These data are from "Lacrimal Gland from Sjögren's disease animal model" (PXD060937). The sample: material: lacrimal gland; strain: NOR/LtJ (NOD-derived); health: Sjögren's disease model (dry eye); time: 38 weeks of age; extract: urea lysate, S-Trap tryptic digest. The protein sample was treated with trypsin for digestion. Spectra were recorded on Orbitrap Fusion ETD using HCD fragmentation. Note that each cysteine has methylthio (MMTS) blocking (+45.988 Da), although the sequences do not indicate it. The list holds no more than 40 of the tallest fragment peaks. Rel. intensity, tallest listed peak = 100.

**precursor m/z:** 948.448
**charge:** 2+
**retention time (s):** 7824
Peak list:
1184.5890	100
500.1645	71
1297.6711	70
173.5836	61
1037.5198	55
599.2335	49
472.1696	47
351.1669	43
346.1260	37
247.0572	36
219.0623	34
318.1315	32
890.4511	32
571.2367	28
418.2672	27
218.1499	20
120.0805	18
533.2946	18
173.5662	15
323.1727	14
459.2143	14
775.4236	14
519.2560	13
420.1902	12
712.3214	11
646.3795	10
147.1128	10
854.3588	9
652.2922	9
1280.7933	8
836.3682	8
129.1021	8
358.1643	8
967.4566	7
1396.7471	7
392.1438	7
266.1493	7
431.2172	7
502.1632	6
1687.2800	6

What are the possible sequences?
[Gln->pyro-Glu]-QAAPCVLFFDELDSIAK
Estimated probability: 0.98

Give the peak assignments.
ion	m/z
y1	147.1128
y2	218.1499
y4	418.2672
y5	533.2946
y6	646.3795
y7	775.4236
y8	890.4511
y9	1037.5198
y10	1184.5890
y11	1297.6711
y12	1396.7471
b4	351.1669
b5	500.1645
b6	599.2335
b7	712.3214
y1-H2O	129.1021
a4	323.1727
a5	472.1696
a6	571.2367
int(PC-CO)	219.0623
int(PC)	247.0572
int(PCV)	346.1260
int(DEL)	358.1643
int(FDE)	392.1438
int(PCVL)	459.2143
imm. F	120.0805

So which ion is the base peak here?
The peak at m/z 1184.5890 is assigned to y10, which represents the last 10 residues (FFDELDSIAK), charge 1+.

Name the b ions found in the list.
b4, b5, b6 and b7.

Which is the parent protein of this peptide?
Transitional endoplasmic reticulum ATPase (Vcp, Q01853), residues 568 to 584.

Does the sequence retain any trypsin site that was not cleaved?
None.